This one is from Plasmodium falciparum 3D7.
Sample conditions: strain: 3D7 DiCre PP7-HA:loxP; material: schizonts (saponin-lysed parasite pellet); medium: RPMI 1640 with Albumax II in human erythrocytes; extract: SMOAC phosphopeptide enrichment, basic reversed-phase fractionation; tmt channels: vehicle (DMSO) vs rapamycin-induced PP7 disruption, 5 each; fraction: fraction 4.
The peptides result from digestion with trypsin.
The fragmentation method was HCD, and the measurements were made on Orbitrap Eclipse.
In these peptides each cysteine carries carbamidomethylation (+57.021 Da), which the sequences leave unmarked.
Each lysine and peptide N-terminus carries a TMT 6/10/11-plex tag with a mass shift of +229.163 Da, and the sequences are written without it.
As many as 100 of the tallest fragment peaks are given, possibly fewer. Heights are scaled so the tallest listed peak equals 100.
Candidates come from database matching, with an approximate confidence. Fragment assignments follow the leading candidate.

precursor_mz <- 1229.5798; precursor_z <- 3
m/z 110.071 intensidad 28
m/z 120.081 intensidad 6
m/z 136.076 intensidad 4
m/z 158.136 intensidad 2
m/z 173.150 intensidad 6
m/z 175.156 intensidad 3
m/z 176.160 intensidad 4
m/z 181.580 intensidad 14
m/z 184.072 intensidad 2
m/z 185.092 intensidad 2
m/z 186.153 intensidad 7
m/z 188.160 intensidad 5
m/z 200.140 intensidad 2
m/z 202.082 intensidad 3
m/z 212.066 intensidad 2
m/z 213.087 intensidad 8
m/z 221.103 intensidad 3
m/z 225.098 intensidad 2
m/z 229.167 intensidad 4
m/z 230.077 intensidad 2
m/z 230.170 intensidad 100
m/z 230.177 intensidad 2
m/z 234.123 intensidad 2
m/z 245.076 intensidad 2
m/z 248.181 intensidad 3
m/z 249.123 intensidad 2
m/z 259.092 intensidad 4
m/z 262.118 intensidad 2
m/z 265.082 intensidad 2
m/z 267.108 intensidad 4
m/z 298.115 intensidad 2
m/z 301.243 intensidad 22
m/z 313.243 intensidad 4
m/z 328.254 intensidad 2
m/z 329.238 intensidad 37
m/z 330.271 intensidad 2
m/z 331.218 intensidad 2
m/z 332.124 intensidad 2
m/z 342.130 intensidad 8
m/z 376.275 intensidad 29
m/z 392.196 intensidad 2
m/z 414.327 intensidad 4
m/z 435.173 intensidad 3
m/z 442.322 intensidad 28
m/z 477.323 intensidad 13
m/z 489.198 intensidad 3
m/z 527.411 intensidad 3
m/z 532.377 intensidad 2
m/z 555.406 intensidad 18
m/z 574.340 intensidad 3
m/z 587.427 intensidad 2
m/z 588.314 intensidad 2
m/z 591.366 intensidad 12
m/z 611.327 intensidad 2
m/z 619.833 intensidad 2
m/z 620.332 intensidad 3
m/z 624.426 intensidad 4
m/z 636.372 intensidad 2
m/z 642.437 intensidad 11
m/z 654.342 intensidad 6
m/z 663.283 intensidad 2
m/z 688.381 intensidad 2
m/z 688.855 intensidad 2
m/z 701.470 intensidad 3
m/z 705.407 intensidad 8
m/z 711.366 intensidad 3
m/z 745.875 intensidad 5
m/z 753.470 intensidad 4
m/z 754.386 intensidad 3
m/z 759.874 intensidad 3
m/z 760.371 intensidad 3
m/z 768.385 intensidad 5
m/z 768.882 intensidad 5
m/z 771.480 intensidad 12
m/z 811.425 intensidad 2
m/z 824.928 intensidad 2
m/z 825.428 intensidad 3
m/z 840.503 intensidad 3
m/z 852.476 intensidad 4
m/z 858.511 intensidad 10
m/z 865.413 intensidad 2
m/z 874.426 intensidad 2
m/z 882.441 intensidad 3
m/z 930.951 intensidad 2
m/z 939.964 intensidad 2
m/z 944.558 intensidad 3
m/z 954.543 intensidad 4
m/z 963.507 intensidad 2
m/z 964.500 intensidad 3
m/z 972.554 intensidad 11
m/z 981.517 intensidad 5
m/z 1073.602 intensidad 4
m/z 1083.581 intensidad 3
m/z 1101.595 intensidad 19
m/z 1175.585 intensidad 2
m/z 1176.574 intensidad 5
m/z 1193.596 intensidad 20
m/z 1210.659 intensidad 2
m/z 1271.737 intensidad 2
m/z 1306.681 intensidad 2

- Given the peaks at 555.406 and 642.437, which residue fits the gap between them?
  Observed 87.031, residue mass 87.032, matched to serine (S).

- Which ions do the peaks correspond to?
  376.275 y1, 477.323 y2, 591.366 y3, 705.407 y4, 852.476 y5, 981.517 y6, 1193.596 y8, 1306.681 y9, 329.238 b1, 442.322 b2, 555.406 b3, 642.437 b4, 771.480 b5, 858.511 b6, 972.554 b7, 1101.595 b8, 619.833 b9(2+), 574.340 y3-17, 688.381 y4-17, 963.507 y6-18, 964.500 y6-17, 1175.585 y8-18, 1176.574 y8-17, 624.426 b4-18, 753.470 b5-18, 840.503 b6-18, 954.543 b7-18, 1083.581 b8-18, 654.342 b10-98(2+), 711.366 b11-98(2+), 768.385 b12-98(2+), 824.928 b13-98(2+), 882.441 b14-98(2+), 301.243 a1, 414.327 a2, 527.411 a3, 944.558 a7, 1073.602 a8, 184.072 internal-SN-18, 185.092 internal-PD-28, 202.082 internal-SN, 213.087 internal-PD, 230.077 internal-DN, 234.123 internal-NF-28, 245.076 internal-DE, 259.092 internal-EE, 262.118 internal-NF, 267.108 internal-EH, 342.130 internal-PDE, 489.198 internal-PDEF, 110.071 immonium H, 120.081 immonium F, 230.170 cleaved tag, 620.332 b9(2+) 13C, 768.882 b12-98(2+) 13C, 825.428 b13-98(2+) 13C

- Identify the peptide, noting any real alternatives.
  #1 VILSESNEHS[Phospho]NNLDNFEEIPDEFNNTK, 99%

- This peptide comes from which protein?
  Vacuolar protein sorting-associated protein 9, putative (PF3D7_0815800, Q8IAZ5), residues 851 to 877.

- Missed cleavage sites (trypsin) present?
  It has none.